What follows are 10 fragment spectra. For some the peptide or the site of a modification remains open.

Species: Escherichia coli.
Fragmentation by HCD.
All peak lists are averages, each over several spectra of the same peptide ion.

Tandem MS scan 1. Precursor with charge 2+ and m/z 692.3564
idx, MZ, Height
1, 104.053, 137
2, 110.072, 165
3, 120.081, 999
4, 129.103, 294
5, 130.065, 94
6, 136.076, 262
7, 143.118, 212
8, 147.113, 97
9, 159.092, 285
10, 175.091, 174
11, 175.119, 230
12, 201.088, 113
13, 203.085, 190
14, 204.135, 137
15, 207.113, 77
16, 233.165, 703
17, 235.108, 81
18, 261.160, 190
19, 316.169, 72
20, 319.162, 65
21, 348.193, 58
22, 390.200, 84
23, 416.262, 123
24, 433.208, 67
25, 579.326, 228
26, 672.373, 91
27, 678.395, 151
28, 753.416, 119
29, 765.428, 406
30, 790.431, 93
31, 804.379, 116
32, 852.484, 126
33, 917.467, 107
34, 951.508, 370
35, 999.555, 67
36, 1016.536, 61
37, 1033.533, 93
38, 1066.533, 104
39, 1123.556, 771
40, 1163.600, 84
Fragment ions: [(120.081, "imm F"), (136.076, "imm Y"), (159.092, "imm W"), (175.119, "y1"), (233.165, "a2"), (261.160, "b2"), (416.262, "y4"), (433.208, "b4"), (579.326, "y5"), (678.395, "y6"), (765.428, "y7"), (951.508, "y8"), (1066.533, "y9"), (1123.556, "y10")]
Candidate sequences:
* FLGDWSVYGIAR: confident, 99%
Modifications: none
Residues the ladder does not order: F1-L2, G9-A11

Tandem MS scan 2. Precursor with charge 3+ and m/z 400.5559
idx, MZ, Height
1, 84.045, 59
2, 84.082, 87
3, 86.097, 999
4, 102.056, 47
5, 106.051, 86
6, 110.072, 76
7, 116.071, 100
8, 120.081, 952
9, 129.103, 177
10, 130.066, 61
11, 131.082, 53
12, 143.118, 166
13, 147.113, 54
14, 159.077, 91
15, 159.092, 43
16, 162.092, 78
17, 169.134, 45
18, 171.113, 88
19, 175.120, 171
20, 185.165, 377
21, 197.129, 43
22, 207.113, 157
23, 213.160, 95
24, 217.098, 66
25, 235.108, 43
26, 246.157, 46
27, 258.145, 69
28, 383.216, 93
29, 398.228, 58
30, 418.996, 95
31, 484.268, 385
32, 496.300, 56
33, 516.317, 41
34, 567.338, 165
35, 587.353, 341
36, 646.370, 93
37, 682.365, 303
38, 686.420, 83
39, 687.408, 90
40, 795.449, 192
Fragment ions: [(86.097, "imm L/I"), (110.072, "imm H"), (120.081, "imm F"), (131.082, "int. SA-CO"), (143.118, "int. AV-CO"), (159.077, "int. SA"), (171.113, "int. AV"), (175.120, "y1"), (185.165, "int. VI-CO"), (207.113, "a2"), (213.160, "int. VI"), (217.098, "b2-H2O"), (235.108, "b2"), (246.157, "y2"), (258.145, "int. SAV"), (383.216, "y3"), (398.228, "y7++"), (496.300, "y4"), (567.338, "y5"), (682.365, "y6"), (795.449, "y7")]
Candidate sequences:
* FSAVIDALHAR: confident, 99%
Modifications: none
Residues the ladder does not order: F1-S2, A3-V4

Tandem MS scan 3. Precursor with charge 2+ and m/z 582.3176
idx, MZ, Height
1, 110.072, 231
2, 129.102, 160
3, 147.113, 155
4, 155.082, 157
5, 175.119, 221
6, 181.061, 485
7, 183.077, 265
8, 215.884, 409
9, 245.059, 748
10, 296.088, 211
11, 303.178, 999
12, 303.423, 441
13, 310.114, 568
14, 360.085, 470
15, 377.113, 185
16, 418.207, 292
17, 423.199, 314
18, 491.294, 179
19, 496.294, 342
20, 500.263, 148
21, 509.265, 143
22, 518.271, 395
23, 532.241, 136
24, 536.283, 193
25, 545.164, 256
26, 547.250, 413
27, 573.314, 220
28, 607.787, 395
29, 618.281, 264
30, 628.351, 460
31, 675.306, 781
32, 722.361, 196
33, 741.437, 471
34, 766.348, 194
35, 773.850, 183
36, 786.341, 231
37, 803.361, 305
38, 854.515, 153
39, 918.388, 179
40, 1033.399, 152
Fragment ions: [(110.072, "imm H"), (129.102, "y1-H2O"), (147.113, "y1"), (310.114, "b3"), (423.199, "b4"), (491.294, "y4"), (496.294, "y8++"), (500.263, "b9-H2O++"), (509.265, "b9++"), (518.271, "b5-H2O"), (536.283, "b5"), (573.314, "precursor-H2O++"), (628.351, "y5"), (741.437, "y6"), (854.515, "y7")]
Candidate sequences:
* GDHLLHSTRK: confident, 99%
Modifications: none
Protein's organism: Escherichia coli
Residues the ladder does not order: G1-D2, S7-R9

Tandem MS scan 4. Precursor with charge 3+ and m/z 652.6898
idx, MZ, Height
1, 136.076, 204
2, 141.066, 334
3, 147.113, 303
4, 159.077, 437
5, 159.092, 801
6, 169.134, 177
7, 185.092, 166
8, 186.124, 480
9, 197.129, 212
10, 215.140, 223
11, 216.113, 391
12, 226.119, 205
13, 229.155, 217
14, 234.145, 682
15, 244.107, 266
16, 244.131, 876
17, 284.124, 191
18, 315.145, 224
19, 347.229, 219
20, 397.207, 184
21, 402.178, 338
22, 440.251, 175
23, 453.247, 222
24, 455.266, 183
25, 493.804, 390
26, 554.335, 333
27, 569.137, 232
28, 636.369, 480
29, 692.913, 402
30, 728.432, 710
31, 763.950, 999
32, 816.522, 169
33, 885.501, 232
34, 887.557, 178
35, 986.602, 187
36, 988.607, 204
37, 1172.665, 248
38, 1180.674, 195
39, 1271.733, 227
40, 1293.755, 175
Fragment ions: [(147.113, "y1"), (159.077, "a2"), (159.092, "imm W"), (216.113, "int. GW-CO"), (234.145, "y2"), (244.107, "int. GW"), (315.145, "int. GWA"), (347.229, "y3"), (493.804, "y9++"), (636.369, "y12++"), (692.913, "y13++"), (728.432, "y14++"), (763.950, "y15++"), (885.501, "y17++"), (986.602, "y9"), (1172.665, "y11"), (1271.733, "y12")]
Candidate sequences:
* GEGWAAIVADLRGEALLSK: confident, 99%
Modifications: none
Protein's organism: Escherichia coli
Residues the ladder does not order: G1-E2, G3-W4, A9-D10, L11-L16

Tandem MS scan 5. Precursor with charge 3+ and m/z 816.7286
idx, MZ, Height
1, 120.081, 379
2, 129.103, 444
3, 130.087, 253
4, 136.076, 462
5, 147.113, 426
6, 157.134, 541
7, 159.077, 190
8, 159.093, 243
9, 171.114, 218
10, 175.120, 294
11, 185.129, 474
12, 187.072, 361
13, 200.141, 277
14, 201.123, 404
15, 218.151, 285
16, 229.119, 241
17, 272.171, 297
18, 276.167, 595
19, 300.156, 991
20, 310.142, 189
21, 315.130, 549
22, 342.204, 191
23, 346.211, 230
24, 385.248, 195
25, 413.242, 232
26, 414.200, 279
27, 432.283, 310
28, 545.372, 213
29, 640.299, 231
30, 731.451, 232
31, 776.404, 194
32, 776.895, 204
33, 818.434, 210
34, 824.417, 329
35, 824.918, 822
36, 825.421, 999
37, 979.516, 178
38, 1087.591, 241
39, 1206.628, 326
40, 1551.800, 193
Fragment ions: [(129.103, "y1-H2O"), (130.087, "y1-NH3"), (147.113, "y1"), (159.077, "a2"), (159.093, "imm W"), (187.072, "b2"), (200.141, "y2-H2O"), (201.123, "y2-NH3"), (218.151, "y2"), (315.130, "b3"), (414.200, "b4"), (432.283, "y4"), (545.372, "y5"), (731.451, "y6")]
Candidate sequences:
* GEQVVNIGSQDM(+15.99)NDDVWLTLAK: fairly confident, 90%
Modifications: oxidation on M12
Residues the ladder does not order: G1-E2, V5-V16, T19-L20

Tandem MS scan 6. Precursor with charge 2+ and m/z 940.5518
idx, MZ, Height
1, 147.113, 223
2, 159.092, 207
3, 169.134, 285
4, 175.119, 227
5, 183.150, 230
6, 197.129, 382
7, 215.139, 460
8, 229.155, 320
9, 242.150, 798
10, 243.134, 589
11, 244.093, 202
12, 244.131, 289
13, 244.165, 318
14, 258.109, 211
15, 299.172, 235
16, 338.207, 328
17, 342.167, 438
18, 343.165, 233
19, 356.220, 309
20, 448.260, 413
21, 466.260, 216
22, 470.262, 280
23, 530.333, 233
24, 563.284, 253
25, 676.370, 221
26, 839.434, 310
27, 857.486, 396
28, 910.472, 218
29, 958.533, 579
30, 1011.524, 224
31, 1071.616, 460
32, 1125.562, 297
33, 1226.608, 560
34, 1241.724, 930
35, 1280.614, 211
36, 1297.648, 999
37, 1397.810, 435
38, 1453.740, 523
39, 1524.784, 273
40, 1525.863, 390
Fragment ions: [(147.113, "y1"), (242.150, "b3"), (299.172, "int. LGAG"), (530.333, "y5"), (857.486, "y9"), (958.533, "y10"), (1071.616, "y11"), (1241.724, "y13"), (1397.810, "y15"), (1525.863, "y17")]
Candidate sequences:
* GALLGAGVGLLTGNGVNGVLK: fairly confident, 90%
Modifications: none
Protein's organism: Escherichia coli
Residues the ladder does not order: G1-L3, G5-A6, G7-V8, G9-L10, G13-V16, N17-L20

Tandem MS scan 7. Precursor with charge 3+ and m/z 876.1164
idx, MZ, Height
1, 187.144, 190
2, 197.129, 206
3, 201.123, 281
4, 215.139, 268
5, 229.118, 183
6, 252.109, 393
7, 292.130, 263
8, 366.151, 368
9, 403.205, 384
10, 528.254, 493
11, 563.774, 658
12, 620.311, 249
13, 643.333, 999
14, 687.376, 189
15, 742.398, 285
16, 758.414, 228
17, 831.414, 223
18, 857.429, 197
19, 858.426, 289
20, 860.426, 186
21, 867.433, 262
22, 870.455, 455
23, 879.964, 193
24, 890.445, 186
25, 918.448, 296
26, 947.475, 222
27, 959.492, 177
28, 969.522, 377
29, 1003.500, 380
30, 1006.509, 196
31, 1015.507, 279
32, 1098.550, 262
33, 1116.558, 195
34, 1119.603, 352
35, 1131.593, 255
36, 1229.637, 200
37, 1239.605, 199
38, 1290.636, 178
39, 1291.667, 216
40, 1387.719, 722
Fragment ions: [(197.129, "int. PV"), (252.109, "b3"), (366.151, "b4"), (528.254, "b11++"), (563.774, "b12++"), (620.311, "b13++"), (742.398, "y13-NH3++"), (860.426, "b18-NH3++"), (870.455, "precursor-NH3+++"), (890.445, "y7"), (918.448, "b10"), (947.475, "y8"), (1239.605, "b13"), (1387.719, "y12")]
Candidate sequences:
* GGHNPLEAAAHAIPVLMGPHTFNFK: fairly confident, 90%
Modifications: none
Protein's organism: Escherichia coli
Residues the ladder does not order: G1-H3, P5-A10, P14-M17, P19-K25

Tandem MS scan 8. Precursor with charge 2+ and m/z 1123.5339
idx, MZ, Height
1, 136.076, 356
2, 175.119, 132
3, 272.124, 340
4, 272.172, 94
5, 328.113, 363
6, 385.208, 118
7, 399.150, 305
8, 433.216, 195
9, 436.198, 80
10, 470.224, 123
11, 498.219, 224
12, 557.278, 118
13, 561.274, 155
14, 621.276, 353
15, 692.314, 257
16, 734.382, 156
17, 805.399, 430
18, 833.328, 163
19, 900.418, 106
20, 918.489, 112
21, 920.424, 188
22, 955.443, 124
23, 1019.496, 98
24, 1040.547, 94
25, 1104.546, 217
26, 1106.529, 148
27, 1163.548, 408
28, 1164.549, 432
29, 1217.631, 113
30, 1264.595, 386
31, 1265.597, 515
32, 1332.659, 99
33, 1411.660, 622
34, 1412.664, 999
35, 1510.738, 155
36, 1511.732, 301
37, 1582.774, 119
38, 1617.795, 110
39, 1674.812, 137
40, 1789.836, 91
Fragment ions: [(175.119, "y1"), (272.124, "b3"), (385.208, "b4"), (1511.732, "b16")]
Candidate sequences:
* GDVLADGPSTDLGELALGQN(+0.98)M(+15.99)R: tentative, 55%
* YYEPSPGRNYGVGM(+15.99)NIAWR: doubtful, 10%
* something else: doubtful, 35%

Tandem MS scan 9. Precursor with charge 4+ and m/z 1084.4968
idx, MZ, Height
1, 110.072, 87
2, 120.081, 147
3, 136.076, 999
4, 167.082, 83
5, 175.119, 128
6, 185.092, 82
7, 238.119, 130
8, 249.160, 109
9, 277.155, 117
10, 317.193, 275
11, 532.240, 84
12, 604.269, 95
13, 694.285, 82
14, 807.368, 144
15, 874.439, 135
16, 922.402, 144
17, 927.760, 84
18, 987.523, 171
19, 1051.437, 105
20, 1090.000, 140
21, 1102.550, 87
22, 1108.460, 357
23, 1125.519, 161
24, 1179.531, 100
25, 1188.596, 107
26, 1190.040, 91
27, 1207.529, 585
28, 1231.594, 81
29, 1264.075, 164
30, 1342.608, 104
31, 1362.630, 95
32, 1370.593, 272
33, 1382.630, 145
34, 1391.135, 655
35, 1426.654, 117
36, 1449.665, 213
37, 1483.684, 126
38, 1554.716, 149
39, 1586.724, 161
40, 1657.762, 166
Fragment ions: [(110.072, "imm H"), (120.081, "imm F"), (136.076, "imm Y"), (167.082, "int. PS-H2O"), (175.119, "y1"), (185.092, "int. PS"), (249.160, "int. YL-CO"), (277.155, "int. YL"), (317.193, "y3"), (532.240, "int. PSAFE"), (604.269, "b10++"), (694.285, "b5"), (807.368, "b6"), (874.439, "y8"), (922.402, "b7"), (927.760, "y26+++"), (987.523, "y9"), (1051.437, "b8"), (1090.000, "y20++"), (1102.550, "y10"), (1108.460, "b9"), (1125.519, "y21++"), (1179.531, "a10"), (1190.040, "y22++"), (1207.529, "b10"), (1231.594, "y11"), (1342.608, "y25++"), (1362.630, "y12"), (1370.593, "b11"), (1382.630, "y26-NH3++"), (1391.135, "y26++"), (1426.654, "y27++"), (1449.665, "y13"), (1483.684, "b12"), (1554.716, "b13"), (1586.724, "y14"), (1657.762, "y15")]
Candidate sequences:
* FFHMMLDEGVYLAPSAFEAGFMSVAHSMEDINNTIDAAR: confident, 99%
Modifications: none
Protein's organism: Escherichia coli
Residues the ladder does not order: F1-M5, S15-F17, G20-V24, N32-D36

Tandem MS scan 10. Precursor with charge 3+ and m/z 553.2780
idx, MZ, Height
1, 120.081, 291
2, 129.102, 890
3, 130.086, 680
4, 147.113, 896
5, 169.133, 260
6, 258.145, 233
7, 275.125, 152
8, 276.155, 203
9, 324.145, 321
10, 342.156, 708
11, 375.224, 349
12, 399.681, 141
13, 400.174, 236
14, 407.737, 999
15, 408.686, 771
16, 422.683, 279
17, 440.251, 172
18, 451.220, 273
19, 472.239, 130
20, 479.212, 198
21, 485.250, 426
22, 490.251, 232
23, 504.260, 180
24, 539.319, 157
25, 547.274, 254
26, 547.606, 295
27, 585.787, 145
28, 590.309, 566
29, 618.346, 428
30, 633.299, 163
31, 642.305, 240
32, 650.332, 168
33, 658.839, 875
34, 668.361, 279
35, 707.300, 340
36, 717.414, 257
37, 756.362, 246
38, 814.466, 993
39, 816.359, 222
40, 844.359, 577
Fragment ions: [(120.081, "imm F"), (129.102, "y1-H2O"), (130.086, "y1-NH3"), (147.113, "y1"), (258.145, "y2-H2O"), (275.125, "int. HH"), (276.155, "y2"), (324.145, "b3-H2O"), (342.156, "b3"), (375.224, "y3"), (407.737, "y7++"), (422.683, "b8++"), (440.251, "int. PVKD"), (451.220, "a4"), (472.239, "y4-H2O"), (479.212, "b4"), (485.250, "y13+++"), (490.251, "y4"), (504.260, "y14+++"), (539.319, "int. PVKDV"), (547.274, "precursor-H2O+++"), (547.606, "precursor-NH3+++"), (590.309, "y11++"), (618.346, "y5"), (633.299, "b12-H2O++"), (642.305, "b12++"), (650.332, "y12-NH3++"), (658.839, "y12++"), (668.361, "int. PVKDVE"), (707.300, "b7"), (717.414, "y6"), (756.362, "b14++"), (814.466, "y7"), (816.359, "a8"), (844.359, "b8")]
Candidate sequences:
* FGHHGGNHPVKDVEK: confident, 99%
Modifications: none
Protein's organism: Escherichia coli
Residues the ladder does not order: G5-N7